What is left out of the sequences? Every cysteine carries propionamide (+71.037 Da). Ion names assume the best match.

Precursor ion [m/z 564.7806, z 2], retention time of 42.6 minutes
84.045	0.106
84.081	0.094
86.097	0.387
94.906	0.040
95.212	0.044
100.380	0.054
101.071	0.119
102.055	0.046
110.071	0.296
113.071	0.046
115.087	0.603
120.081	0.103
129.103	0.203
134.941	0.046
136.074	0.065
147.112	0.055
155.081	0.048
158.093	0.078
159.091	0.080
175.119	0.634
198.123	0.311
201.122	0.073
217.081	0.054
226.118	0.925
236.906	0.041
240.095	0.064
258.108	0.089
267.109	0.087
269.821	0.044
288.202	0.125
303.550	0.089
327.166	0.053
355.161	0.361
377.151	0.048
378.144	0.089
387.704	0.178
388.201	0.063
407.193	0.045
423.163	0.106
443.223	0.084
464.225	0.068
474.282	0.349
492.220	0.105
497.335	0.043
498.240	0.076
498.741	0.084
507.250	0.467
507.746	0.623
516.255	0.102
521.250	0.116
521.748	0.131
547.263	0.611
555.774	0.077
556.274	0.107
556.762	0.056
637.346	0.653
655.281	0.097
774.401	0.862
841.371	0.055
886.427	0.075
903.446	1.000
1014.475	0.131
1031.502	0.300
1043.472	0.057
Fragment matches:
mz,ion
175.119,y1+ +R
288.202,y2+ +L
474.282,y3+ +W
637.346,y4+ +Y
774.401,y5+ +H
387.704,y5++
903.446,y6+ +E
1031.502,y7+ +Q
516.255,y7++
226.118,b2+ +PQ
355.161,b3+ +E
492.220,b4+ +H
655.281,b5+ +Y
158.093,y1-NH3+
886.427,y6-NH3+
443.223,y6-H2O++
1014.475,y7-NH3+
507.250,y7-H2O++
507.746,y7-NH3++
198.123,a2+
327.166,a3+
464.225,a4+
555.774,precursor-H2O++
556.274,precursor-NH3++
240.095,int(QE-H2O)
258.108,int(QE)
267.109,int(EH)
84.045,immonium E-H2O
86.097,immonium L/I
101.071,immonium Q
102.055,immonium E
110.071,immonium H
136.074,immonium Y
159.091,immonium W
Ranking:
1. PQEHYWLR (firm)
Monoisotopic mass: 1127.5512 Da
Error: -4.1 ppm
Share of listed intensity explained: 74%
Bond coverage: 7 of 7
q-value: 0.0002
Protein: Aminopeptidase N (ANPEP, P79098)
Observed mass: 1127.547 Da
Cleavage: one end was not made by the enzyme
Order not fixed by the main ion series: none

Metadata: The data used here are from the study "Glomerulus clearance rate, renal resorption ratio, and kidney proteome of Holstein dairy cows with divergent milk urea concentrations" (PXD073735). The sample was taken from Bos taurus. The protease used was trypsin. Tandem mass spectra were obtained on Q Exactive HF.